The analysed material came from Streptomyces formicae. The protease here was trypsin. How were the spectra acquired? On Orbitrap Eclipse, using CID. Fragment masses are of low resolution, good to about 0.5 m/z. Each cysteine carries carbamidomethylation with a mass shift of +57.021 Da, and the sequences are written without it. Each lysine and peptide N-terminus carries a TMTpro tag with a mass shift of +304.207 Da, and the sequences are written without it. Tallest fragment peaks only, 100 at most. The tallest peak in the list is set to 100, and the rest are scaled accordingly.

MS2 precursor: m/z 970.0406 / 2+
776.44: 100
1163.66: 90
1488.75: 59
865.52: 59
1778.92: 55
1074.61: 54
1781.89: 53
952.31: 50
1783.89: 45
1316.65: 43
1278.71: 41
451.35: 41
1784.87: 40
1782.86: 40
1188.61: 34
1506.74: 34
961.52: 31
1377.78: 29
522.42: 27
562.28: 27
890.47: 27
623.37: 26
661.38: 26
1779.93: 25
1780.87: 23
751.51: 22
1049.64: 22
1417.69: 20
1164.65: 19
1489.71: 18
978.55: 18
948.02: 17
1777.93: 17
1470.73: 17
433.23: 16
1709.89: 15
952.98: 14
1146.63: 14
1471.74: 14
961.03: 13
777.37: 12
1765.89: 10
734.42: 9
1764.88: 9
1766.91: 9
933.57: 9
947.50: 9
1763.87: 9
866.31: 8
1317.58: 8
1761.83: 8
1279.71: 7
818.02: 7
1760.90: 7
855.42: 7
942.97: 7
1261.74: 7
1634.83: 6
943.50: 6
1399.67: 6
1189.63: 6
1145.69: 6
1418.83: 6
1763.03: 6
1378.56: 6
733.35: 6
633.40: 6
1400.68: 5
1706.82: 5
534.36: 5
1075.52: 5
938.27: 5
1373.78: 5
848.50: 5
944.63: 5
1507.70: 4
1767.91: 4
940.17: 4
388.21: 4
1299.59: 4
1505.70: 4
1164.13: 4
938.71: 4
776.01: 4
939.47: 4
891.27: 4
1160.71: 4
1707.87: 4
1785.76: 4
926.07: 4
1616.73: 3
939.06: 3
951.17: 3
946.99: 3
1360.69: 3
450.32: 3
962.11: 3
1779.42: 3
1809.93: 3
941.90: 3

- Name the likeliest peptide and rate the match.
  QEVDNALNQTAK
Assignment confidence: 99%
Next best: nothing close

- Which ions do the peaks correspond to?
  433.23: b1, 451.35: y1, 522.42: y2, 534.36: a2, 562.28: b2, 623.37: y3, 633.40: a3, 661.38: b3, 734.42: y4-NH3, 751.51: y4, 776.44: b4, 777.37: b4 isotope, 848.50: y5-NH3, 865.52: y5, 890.47: b5, 943.50: b6-H2O, 944.63: b6-H2O isotope, 961.03: precursor-H2O 2+, 978.55: y6, 1049.64: y7, 1074.61: b7, 1075.52: b7 isotope, 1145.69: y8-H2O, 1146.63: y8-NH3, 1160.71: a8, 1163.66: y8, 1188.61: b8, 1189.63: b8 isotope, 1261.74: y9-NH3, 1278.71: y9, 1279.71: y9 isotope, 1299.59: b9-NH3, 1316.65: b9, 1317.58: b9 isotope, 1360.69: y10-NH3, 1377.78: y10, 1399.67: b10-H2O, 1417.69: b10, 1418.83: b10 isotope, 1470.73: b11-H2O, 1488.75: b11, 1489.71: b11 isotope, 1506.74: y11, 1507.70: y11 isotope

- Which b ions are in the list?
  b1, b2, b3, b4, b5, b7, b8, b9, b10 and b11.

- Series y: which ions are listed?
  y1, y2, y3, y4, y5, y6, y7, y8, y9, y10 and y11.

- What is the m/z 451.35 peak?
  At m/z 451.35: y1, corresponding to the last residue (K), charge 1+.